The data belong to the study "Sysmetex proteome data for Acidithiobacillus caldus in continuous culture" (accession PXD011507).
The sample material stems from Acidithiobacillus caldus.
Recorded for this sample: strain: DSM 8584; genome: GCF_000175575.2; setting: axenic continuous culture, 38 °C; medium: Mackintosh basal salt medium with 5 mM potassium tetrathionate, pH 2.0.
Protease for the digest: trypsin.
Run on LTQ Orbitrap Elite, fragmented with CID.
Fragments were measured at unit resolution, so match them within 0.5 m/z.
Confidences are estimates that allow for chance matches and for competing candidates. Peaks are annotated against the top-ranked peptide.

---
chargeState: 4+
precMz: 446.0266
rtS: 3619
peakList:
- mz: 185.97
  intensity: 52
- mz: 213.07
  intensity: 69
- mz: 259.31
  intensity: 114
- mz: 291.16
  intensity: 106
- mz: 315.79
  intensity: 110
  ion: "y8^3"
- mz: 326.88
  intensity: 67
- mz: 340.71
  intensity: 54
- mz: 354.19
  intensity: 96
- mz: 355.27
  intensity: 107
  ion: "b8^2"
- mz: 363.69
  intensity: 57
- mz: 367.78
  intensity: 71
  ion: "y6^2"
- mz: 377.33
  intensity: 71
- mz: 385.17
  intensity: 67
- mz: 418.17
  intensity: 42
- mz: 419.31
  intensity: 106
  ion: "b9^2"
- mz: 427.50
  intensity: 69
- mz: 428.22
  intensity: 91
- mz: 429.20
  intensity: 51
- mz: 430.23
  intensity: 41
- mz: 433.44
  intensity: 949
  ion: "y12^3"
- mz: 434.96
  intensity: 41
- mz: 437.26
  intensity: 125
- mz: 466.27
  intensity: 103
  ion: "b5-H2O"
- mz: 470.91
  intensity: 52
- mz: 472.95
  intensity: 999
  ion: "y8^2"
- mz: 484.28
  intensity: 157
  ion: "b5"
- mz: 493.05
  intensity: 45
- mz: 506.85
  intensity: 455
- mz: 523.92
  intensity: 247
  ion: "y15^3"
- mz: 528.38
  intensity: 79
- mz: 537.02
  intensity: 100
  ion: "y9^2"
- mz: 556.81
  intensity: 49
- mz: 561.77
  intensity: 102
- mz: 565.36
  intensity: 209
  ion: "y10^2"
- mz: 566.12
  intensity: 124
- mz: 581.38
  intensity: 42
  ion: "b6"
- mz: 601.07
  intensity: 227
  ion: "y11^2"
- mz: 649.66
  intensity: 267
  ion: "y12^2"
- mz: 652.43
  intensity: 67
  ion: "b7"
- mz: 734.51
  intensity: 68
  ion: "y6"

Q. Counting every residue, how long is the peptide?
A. 17 residues in total.

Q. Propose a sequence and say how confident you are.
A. IVASLPAGQPIPVLLHR
Confidence: 0.99